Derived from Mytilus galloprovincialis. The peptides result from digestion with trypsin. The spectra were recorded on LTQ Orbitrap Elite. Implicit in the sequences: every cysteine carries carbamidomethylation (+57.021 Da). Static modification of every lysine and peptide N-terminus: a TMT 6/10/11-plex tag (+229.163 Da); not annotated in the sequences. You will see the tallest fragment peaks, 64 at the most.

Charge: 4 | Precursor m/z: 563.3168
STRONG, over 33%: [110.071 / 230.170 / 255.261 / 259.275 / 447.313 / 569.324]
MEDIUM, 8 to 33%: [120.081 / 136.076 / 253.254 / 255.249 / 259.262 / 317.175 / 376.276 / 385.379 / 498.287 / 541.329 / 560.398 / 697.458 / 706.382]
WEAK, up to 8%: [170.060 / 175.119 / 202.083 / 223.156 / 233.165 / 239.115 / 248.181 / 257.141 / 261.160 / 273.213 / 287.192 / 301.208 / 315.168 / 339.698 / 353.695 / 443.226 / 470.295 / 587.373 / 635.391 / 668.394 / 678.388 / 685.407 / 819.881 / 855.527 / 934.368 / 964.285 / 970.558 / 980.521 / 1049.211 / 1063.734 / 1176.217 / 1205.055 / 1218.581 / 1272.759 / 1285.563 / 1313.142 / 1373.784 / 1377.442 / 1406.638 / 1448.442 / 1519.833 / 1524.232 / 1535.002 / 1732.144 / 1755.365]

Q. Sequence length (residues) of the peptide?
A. 17 amino acid residues.

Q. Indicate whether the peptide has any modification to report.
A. None.

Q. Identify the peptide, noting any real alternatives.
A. GPNAHFISNIDGTHLAK (very high)

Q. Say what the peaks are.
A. 110.071 = immonium H, 120.081 = immonium F, 202.083 = int. SN, 230.170 = cleaved tag, 233.165 = int. FI-28, 239.115 = int. TH, 261.160 = int. FI, 287.192 = b1, 315.168 = int. ISN, 353.695 = b5(2+), 376.276 = y1, 447.313 = y2, 470.295 = a3, 498.287 = b3, 541.329 = a4, 560.398 = y3, 569.324 = b4, 678.388 = a5, 697.458 = y4, 706.382 = b5, 855.527 = y6, 970.558 = y7

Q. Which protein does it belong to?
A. Glucose-6-phosphate isomerase (MGAL_10B071331, A0A8B6H328), residues 182 to 198.

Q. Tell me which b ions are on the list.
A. b1, b3, b4 and b5.

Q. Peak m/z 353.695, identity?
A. m/z 353.695 is identified as b5(2+), representing the first 5 residues (GPNAH), charge 2+.